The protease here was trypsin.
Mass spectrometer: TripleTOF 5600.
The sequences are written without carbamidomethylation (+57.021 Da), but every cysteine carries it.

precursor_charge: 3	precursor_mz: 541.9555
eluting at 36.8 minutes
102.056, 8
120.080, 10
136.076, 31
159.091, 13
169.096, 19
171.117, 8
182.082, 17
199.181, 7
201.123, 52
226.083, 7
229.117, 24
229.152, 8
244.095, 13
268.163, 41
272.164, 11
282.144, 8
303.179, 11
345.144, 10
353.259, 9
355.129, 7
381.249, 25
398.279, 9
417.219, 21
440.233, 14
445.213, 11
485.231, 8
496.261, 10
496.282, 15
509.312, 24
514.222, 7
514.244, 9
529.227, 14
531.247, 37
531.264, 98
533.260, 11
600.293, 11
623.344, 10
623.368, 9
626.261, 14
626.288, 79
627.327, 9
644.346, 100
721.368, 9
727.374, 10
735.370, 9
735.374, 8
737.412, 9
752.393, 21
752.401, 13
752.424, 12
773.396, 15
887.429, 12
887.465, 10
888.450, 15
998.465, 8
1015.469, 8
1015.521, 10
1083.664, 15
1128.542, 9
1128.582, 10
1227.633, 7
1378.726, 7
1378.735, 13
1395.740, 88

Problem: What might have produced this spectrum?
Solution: DLPAVIQNELNNQR
Conf.: very high

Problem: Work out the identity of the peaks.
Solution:
303.179	y2
417.219	y3
531.264	y4
644.346	y5
773.396	y6
887.429	y7
1128.582	y9
1227.633	y10
1395.740	y12
229.117	b2
496.282	b5
737.412	b7
514.244	y4-NH3
627.327	y5-NH3
998.465	y8-NH3
1378.726	y12-NH3
201.123	a2
169.096	internal-PA
268.163	internal-PAV
381.249	internal-LPAV
102.056	immonium E

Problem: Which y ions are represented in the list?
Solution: y2, y3, y4, y5, y6, y7, y9, y10 and y12.